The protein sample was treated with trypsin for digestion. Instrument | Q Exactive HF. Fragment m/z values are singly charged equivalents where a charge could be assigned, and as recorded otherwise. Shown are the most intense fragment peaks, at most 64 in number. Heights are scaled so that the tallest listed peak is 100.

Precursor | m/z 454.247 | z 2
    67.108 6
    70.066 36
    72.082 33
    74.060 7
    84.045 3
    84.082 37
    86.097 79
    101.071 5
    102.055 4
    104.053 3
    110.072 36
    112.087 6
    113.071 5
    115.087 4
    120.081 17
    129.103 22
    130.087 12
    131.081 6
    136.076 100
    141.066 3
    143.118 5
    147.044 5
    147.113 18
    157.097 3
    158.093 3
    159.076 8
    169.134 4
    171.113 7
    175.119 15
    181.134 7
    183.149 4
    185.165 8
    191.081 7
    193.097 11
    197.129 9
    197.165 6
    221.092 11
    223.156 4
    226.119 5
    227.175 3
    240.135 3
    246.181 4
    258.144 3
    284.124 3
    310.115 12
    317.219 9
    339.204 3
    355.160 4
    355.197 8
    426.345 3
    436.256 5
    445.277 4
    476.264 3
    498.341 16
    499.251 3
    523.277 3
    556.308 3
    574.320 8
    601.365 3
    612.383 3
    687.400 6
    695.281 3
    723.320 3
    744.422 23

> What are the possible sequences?
1. YGLEQAVK, probability 99%

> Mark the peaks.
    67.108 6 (?)
    70.066 36 (?)
    72.082 33 (imm(V))
    74.060 7 (?)
    84.045 3 (imm(E-H2O))
    84.082 37 (imm(K-NH3))
    86.097 79 (imm(L/I))
    101.071 5 (imm(Q))
    102.055 4 (imm(E))
    104.053 3 (?)
    110.072 36 (?)
    112.087 6 (?)
    113.071 5 (?)
    115.087 4 (?)
    120.081 17 (?)
    129.103 22 (y1-H2O)
    130.087 12 (y1-NH3)
    131.081 6 (?)
    136.076 100 (imm(Y))
    141.066 3 (?)
    143.118 5 (internal-GL-CO)
    147.044 5 (?)
    147.113 18 (y1)
    157.097 3 (?)
    158.093 3 (?)
    159.076 8 (?)
    169.134 4 (?)
    171.113 7 (internal-GL)
    175.119 15 (?)
    181.134 7 (?)
    183.149 4 (?)
    185.165 8 (?)
    191.081 7 (?)
    193.097 11 (a2)
    197.129 9 (?)
    197.165 6 (?)
    221.092 11 (b2)
    223.156 4 (?)
    226.119 5 (?)
    227.175 3 (?)
    240.135 3 (?)
    246.181 4 (y2)
    258.144 3 (?)
    284.124 3 (?)
    310.115 12 (?)
    317.219 9 (y3)
    339.204 3 (?)
    355.160 4 (?)
    355.197 8 (?)
    426.345 3 (?)
    436.256 5 (?)
    445.277 4 (y4)
    476.264 3 (?)
    498.341 16 (?)
    499.251 3 (?)
    523.277 3 (?)
    556.308 3 (y5-H2O)
    574.320 8 (y5)
    601.365 3 (?)
    612.383 3 (?)
    687.400 6 (y6)
    695.281 3 (?)
    723.320 3 (?)
    744.422 23 (y7)

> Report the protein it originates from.
Anti-sigma factor RsrA (rsrA, A0ABY3Z3U6), residues 48 to 55.

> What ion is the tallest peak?
m/z 136.076 is due to imm(Y), that is, the immonium ion of tyrosine.

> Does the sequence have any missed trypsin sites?
The peptide contains none.

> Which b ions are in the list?
b2.